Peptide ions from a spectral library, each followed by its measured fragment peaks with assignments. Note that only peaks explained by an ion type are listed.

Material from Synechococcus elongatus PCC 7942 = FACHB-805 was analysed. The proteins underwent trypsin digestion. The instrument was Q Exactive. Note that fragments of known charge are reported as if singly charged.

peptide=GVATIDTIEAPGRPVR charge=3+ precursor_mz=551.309
#1 (112.087 2.5) immonium R-NH3
#2 (127.086 2.6) internal PG-CO
#3 (129.102 100.0) a2
#4 (145.097 9.5) internal AT-CO
#5 (155.081 3.5) internal PG
#6 (157.097 49.5) b2
#7 (169.134 2.8) internal PV-CO
#8 (171.113 2.7) internal VA
#9 (173.092 12.8) internal AT
#10 (175.119 27.5) y1
#11 (187.144 26.5) internal TI-CO
#12 (197.129 5.4) internal PV
#13 (200.139 2.5) a3
#14 (201.124 6.0) internal ID-CO
#15 (215.139 10.6) internal TI
#16 (217.082 3.9) internal DT
#17 (228.134 18.3) b3
#18 (229.118 4.3) internal ID
#19 (243.133 2.7) internal IE
#20 (311.172 11.6) b4-H2O
#21 (329.182 6.4) b4
#22 (330.164 8.3) internal TID
#23 (371.240 9.9) y3
#24 (424.257 2.4) b5-H2O
#25 (662.376 2.5) y12 2+
#26 (664.389 15.2) y6-NH3
#27 (681.414 5.3) y6
#28 (735.421 5.7) y7-NH3
#29 (752.453 7.0) y7
#30 (881.496 3.6) y8
#31 (1095.627 9.2) y10
#32 (1210.653 14.0) y11
#33 (1495.821 8.4) y14
Probability: 0.99

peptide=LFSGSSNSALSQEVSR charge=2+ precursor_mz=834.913
#1 (120.081 100.0) immonium F
#2 (131.082 17.4) internal SA-CO
#3 (159.077 14.2) internal SA
#4 (175.119 24.8) y1
#5 (233.165 94.9) a2
#6 (261.160 40.5) b2
#7 (262.151 27.4) y2
#8 (361.220 22.6) y3
#9 (705.351 81.9) y6
#10 (818.441 22.0) y7
#11 (889.476 25.6) y8
#12 (976.507 23.3) y9
#13 (1408.661 44.1) y14
Probability: 0.99

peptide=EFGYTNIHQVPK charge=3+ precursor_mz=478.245
#1 (110.072 12.5) immonium H
#2 (120.081 100.0) immonium F
#3 (129.102 12.8) y1-H2O
#4 (130.086 5.4) y1-NH3
#5 (136.076 79.6) immonium Y
#6 (147.113 11.4) y1
#7 (193.097 40.3) internal GY-CO
#8 (200.140 4.7) internal NI-CO
#9 (216.098 14.3) internal TN
#10 (221.093 8.2) internal GY
#11 (226.155 8.8) y2-H2O
#12 (228.135 2.1) internal NI
#13 (244.166 47.2) y2
#14 (249.124 19.4) a2
#15 (259.108 22.3) b2-H2O
#16 (266.124 9.4) internal HQ
#17 (322.139 2.3) internal GYT
#18 (343.234 4.0) y3
#19 (365.192 14.5) internal NIH
#20 (379.207 2.8) internal IHQ
#21 (466.242 1.9) internal TNIH
#22 (471.294 4.1) y4
#23 (608.350 15.0) y5
#24 (721.439 4.4) y6
#25 (936.530 3.6) y8
Probability: 0.99